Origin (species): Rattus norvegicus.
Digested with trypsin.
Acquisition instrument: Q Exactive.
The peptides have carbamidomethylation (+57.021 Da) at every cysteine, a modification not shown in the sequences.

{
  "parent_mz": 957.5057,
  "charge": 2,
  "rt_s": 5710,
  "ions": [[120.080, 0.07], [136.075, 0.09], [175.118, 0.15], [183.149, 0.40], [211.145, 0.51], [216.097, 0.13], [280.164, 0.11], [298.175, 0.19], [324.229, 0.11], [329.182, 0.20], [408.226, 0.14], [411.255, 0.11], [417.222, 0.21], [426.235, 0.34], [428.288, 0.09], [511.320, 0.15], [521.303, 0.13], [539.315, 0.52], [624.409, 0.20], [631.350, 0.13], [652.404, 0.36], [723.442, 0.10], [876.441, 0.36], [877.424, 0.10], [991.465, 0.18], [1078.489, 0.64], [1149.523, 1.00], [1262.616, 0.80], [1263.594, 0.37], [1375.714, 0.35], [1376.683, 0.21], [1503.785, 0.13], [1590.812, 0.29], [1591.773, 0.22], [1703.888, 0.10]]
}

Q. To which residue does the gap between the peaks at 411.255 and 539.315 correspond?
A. They sit 128.060 apart, and that matches glutamine (Q) (residue mass 128.059).

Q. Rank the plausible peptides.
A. IPLSQLLASDNMTINQR
ID confidence: 0.99
Runners-up: none close

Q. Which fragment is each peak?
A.
* 175.118 = y1
* 183.149 = a2
* 211.145 = b2
* 216.097 = int. SQ
* 280.164 = int. PLS-H2O
* 298.175 = int. PLS
* 324.229 = b3
* 329.182 = int. LSQ
* 411.255 = b4
* 417.222 = y3
* 426.235 = int. PLSQ
* 521.303 = b5-H2O
* 539.315 = b5
* 624.409 = a6
* 631.350 = y5
* 652.404 = b6
* 876.441 = y7
* 991.465 = y8
* 1078.489 = y9
* 1149.523 = y10
* 1262.616 = y11
* 1375.714 = y12
* 1503.785 = y13
* 1590.812 = y14
* 1703.888 = y15

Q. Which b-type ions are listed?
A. b2, b3, b4, b5 and b6.

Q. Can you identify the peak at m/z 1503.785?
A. That's y13 at m/z 1503.785, in other words the last 13 residues (QLLASDNMTINQR), charge 1+.

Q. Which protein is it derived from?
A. Extended synaptotagmin 2 (Esyt2, A0ABK0L8J3), residues 597 to 613; it is shared, with other genes numbering 1.

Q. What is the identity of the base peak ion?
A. The annotation at m/z 1149.523 is y10, which stands for the last 10 residues (ASDNMTINQR), charge 1+.